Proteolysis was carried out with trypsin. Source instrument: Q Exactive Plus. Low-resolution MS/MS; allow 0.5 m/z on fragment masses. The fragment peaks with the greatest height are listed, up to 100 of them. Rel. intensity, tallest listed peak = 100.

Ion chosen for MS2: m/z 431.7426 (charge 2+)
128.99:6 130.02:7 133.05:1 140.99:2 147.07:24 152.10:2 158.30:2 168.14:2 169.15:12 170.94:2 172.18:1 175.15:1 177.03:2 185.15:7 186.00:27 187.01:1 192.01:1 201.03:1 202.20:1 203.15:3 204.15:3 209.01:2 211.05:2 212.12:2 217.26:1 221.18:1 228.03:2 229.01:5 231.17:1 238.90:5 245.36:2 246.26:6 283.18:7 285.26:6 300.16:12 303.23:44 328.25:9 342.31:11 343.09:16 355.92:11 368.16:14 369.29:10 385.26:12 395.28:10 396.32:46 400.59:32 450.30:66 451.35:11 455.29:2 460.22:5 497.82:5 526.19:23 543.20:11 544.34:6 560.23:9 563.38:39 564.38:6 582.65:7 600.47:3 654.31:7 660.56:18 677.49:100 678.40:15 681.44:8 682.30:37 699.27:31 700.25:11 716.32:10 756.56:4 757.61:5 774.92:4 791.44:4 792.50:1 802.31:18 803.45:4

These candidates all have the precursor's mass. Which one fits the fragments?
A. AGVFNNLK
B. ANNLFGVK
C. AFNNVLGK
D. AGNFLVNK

B

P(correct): 99%
Peak labels: 147.07 is y1 +K, 246.26 is y2 +V, 303.23 is y3 +G, 450.30 is y4 +F, 563.38 is y5 +L, 677.49 is y6 +N, 791.44 is y7 +N, 396.32 is y7^2+, 186.00 is b2 +AN, 300.16 is b3 +N, 560.23 is b5 +LF, 716.32 is b7 +GV, 130.02 is y1-NH3, 285.26 is y3-H2O, 168.14 is b2-H2O, 169.15 is b2-NH3, 283.18 is b3-NH3, 395.28 is b4-H2O, 543.20 is b5-NH3, 385.26 is a4, 451.35 is y4 iso1, 564.38 is y5 iso1, 678.40 is y6 iso1, 792.50 is y7 iso1